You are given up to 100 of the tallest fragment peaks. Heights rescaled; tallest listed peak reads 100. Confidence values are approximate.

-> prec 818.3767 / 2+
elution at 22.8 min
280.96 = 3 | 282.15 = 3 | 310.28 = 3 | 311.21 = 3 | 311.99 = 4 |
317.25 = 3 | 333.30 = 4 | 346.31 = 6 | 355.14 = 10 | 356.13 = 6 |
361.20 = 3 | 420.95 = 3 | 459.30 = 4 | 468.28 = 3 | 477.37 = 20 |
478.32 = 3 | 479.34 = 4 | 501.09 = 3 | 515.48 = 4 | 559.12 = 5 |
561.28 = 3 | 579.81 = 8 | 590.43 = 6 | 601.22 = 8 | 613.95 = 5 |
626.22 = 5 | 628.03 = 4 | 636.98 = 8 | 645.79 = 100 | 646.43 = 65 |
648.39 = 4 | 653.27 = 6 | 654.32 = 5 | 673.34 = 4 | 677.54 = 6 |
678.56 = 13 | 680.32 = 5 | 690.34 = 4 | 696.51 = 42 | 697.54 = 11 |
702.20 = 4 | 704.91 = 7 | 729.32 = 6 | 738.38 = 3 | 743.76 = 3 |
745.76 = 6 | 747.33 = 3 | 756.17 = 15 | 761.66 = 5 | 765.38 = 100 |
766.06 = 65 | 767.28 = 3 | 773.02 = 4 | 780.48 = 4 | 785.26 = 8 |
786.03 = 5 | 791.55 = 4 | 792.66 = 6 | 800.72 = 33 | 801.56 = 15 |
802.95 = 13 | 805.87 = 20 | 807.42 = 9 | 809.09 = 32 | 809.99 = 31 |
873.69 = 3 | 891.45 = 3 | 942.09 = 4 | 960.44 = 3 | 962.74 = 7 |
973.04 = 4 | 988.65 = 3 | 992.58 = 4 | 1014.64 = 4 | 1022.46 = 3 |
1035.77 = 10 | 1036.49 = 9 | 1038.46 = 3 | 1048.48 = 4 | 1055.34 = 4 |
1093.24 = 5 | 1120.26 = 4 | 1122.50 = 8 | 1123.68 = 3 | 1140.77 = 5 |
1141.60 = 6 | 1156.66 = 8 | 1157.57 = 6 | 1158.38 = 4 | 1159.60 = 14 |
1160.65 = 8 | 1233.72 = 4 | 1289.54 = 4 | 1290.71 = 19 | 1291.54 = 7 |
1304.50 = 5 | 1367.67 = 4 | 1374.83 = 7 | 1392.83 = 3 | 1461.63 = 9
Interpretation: DETPASTEQSLGSASR
Estimated probability: 99%
Mods: none; Elemental formula: C64H106N20O30; Calculated monoisotopic mass: 1634.7384 Da; Precursor mass error: +0.3 ppm; Explained intensity: 31%; Cleavages seen: 9 of 15; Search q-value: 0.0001; Observed mass: 1634.739 Da
Annotation: y13++ 645.79 | y14++ 696.51 | parent-H2O++ 809.09 | y5 477.37 | y13 1290.71 | b11 1159.60 | y10 1035.77 | b15 1461.63 | y11 1122.50 | b11 iso1 1160.65 | b6 601.22 | y13 iso1 1291.54 | b11-H2O 1141.60 | b3 346.31 | y7 677.54 | y6 590.43 | y3 333.30 | y11 iso1 1123.68 | y5 iso1 478.32

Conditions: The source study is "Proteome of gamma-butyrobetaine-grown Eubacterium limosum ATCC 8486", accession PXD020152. Origin (species): Eubacterium limosum. Experimental condition: strain: ATCC 8486; genome: CP019962.1; material: cells; treatment: gamma-butyrobetaine as growth substrate; dose: 50 mM; medium: defined anaerobic low salt medium. Proteins were digested with trypsin. Analysis was carried out on Orbitrap Fusion. The fragment scans are low resolution (about ±0.5 m/z).